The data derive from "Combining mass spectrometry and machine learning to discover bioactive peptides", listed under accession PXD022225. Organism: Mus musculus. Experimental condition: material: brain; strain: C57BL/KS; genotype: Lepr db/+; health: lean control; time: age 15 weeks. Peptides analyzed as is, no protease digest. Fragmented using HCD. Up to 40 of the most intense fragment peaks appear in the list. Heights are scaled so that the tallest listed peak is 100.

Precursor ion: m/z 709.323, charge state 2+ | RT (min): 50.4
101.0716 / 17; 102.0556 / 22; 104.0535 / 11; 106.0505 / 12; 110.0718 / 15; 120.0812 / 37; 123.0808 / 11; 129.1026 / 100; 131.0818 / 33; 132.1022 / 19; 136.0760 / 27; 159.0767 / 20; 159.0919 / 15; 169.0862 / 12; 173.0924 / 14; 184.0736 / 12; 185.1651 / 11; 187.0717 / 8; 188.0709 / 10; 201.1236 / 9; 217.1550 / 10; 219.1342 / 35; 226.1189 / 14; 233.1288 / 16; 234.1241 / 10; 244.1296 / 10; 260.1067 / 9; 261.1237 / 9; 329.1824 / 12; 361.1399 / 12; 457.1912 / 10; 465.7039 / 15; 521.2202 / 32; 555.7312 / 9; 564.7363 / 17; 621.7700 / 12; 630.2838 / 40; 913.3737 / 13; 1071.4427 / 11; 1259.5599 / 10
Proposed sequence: SAPYM(+15.99)RSMMQSL 0.40; alternatively SAPYMRSM(+15.99)MQSL 0.35; alternatively SAPYMRSMM(+15.99)QSL 0.15
The site of the modification is ambiguous.
Annotation (first sequence): {"y1": 132.1022, "y2": 219.1342, "y10": 1259.5599, "y10++": 630.2838, "b2": 159.0767, "b9": 1071.4427, "y2-H2O": 201.1236, "y3-H2O": 329.1824, "y10-NH3++": 621.7700, "a2": 131.0818, "Imm-Q": 101.0716, "Imm-M": 104.0535, "Imm-Y": 136.0760}